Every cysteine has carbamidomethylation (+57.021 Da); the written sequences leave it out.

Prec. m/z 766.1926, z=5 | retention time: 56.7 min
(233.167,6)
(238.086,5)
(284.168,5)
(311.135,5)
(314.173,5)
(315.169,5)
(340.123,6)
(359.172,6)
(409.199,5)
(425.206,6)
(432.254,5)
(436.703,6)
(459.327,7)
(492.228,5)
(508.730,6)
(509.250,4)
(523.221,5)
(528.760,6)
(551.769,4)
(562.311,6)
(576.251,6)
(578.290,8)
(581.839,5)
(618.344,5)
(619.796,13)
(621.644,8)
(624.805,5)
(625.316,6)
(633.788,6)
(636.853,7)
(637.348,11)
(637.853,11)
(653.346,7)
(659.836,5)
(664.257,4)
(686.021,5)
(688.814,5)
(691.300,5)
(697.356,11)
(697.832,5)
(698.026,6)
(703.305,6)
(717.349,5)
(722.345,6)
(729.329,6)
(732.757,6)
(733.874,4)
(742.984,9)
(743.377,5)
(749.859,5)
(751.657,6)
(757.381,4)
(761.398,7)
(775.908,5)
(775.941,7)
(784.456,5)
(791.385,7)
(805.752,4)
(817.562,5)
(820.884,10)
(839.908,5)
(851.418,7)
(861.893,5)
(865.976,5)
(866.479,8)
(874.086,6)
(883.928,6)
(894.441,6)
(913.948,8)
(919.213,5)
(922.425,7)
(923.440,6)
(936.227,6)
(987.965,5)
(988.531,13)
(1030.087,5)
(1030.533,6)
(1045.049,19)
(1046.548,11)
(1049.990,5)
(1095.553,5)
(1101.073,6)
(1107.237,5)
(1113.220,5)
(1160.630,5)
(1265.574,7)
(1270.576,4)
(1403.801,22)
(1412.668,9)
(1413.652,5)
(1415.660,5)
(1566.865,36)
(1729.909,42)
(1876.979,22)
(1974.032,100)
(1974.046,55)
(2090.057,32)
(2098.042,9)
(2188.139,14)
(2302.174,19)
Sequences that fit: {"AANSFAEDKPAYFLNVDPFYYIQTDKGFIKEPK": "fairly confident"}
Error: +8.8 ppm
Matched intensity: 38%
Cleavages seen: 12 of 32
Precursor neutral mass: 3825.927 Da
Stretches of unproven order: A1-E7, D8-A11, I22-K33
Marked peaks: 523.22 DPFY internal, 551.77 b11++, 636.85 y11-H2O++, 637.35 y11-NH3++, 637.85 y11-NH3++ isotope, 691.30 b7, 697.83 b13-H2O++, 805.75 y20+++, 1045.05 y17++, 1265.57 b12, 1403.80 y12, 1412.67 b13, 1566.87 y13, 1729.91 y14, 1876.98 y15, 1974.03 y16, 2188.14 y18, 2302.17 y19

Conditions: Material from Chryseobacterium nematophagum was analysed. Sample conditions: material: culture supernatant (secreted proteins); genotype: wild type; time: overnight culture; extract: TCA precipitation. Proteolysis was carried out with trypsin. Spectra were acquired on timsTOF HT.